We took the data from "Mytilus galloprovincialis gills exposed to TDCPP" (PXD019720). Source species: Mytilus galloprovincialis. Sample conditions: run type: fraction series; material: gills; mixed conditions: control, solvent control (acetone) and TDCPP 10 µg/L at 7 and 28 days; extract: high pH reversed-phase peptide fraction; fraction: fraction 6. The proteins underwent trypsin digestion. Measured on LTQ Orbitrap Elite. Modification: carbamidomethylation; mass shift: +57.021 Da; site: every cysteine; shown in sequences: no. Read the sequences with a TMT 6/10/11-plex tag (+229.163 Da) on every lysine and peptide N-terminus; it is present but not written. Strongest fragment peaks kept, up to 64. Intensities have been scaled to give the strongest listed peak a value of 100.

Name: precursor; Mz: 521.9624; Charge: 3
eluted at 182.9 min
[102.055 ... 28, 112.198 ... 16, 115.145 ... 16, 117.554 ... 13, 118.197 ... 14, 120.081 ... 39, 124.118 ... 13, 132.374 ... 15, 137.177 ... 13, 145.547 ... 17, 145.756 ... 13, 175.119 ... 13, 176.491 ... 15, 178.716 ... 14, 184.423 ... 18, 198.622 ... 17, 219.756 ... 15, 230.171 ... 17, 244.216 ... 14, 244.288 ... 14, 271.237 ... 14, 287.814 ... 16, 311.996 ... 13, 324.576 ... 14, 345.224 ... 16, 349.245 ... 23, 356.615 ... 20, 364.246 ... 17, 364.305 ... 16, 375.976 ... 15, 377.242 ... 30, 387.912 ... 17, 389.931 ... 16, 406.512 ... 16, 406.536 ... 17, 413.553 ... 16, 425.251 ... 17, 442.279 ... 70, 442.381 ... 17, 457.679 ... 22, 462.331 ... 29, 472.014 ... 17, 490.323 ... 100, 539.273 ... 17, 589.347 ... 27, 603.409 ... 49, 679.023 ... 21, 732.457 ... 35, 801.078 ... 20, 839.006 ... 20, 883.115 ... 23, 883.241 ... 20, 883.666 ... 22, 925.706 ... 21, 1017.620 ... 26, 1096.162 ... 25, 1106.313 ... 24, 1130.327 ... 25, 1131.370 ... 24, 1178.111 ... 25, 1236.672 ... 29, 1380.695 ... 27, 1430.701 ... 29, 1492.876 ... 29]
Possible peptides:
1. FLLEQDFPGIR (confidence 99%)
Modifications: only the fixed ones; Theoretical neutral mass: 1562.8660 Da; Share of listed intensity explained: 35%; Bonds covered: 8 of 10; Neutral mass: 1562.865 Da; Residues whose order the peaks leave open: Q5-D6, G9-I10
Peak annotations: 102.06: imm. E, 120.08: imm. F, 175.12: y(1), 230.17: whole tag, 345.22: y(3), 349.25: a(1), 377.24: b(1), 425.25: y(4)-NH3, 442.28: y(4), 462.33: a(2), 490.32: b(2), 589.35: y(5), 603.41: b(3), 732.46: b(4)